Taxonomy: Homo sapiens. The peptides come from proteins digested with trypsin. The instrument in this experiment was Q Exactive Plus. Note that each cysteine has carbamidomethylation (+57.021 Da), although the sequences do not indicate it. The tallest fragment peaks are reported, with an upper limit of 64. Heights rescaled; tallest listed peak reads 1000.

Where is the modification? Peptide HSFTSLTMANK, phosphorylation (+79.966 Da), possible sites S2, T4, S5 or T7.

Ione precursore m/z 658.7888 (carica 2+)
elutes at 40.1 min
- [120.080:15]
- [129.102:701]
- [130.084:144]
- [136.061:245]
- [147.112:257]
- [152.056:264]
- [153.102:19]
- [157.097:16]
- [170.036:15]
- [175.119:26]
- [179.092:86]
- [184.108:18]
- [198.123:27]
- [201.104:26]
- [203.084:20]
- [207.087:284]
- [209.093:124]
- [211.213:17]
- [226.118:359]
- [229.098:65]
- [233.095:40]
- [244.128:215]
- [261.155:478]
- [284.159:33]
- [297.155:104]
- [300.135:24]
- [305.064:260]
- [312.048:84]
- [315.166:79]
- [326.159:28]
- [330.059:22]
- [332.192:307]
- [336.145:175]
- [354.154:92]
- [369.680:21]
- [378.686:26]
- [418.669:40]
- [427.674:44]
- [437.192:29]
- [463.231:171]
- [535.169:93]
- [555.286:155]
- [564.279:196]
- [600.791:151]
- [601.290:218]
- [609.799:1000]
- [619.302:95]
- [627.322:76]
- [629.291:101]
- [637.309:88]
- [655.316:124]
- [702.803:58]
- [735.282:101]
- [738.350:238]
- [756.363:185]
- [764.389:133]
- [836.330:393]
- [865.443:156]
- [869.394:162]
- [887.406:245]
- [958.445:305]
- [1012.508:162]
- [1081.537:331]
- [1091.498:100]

The modified site is S2, giving HS[+79.9663]FTSLTMANK. The ion evidence from b_2 at 305.064, y_8 at 865.443 and y_9 at 1012.508 matches a modified S2 and not a modification on T4. b_2 at 305.064, y_8 at 865.443 and y_9 at 1012.508 will fit S2 but will not fit S5. Ion(s) b_2 at 305.064, y_5 at 564.279 and y_9 at 1012.508: match for S2, no match for T7.

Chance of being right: 0.99
Peak assignments: 609.799 = prec-H3PO4(2+) | 129.102 = y_1-H2O | 261.155 = y_2 | 836.330 = b_7-H2O | 1081.537 = y_10-H3PO4 | 332.192 = y_3 | 958.445 = b_9-H3PO4 | 207.087 = b_2-H3PO4 | 305.064 = b_2 | 147.112 = y_1 | 887.406 = b_8-H3PO4 | 244.128 = y_2-NH3 | 564.279 = y_5 | 756.363 = b_7-H3PO4 | 463.231 = y_4 | 1012.508 = y_9 | 865.443 = y_8 | 130.084 = y_1-NH3 | 764.389 = y_7 | 655.316 = b_6-H3PO4 | 735.282 = b_6-H2O | 535.169 = b_4-H2O | 354.154 = b_3-H3PO4 | 315.166 = y_3-NH3 | 427.674 = b_7(2+) | 418.669 = b_7-H2O(2+) | 233.095 = int TM | 378.686 = b_7-H3PO4(2+) | 203.084 = int MA | 120.080 = immonium F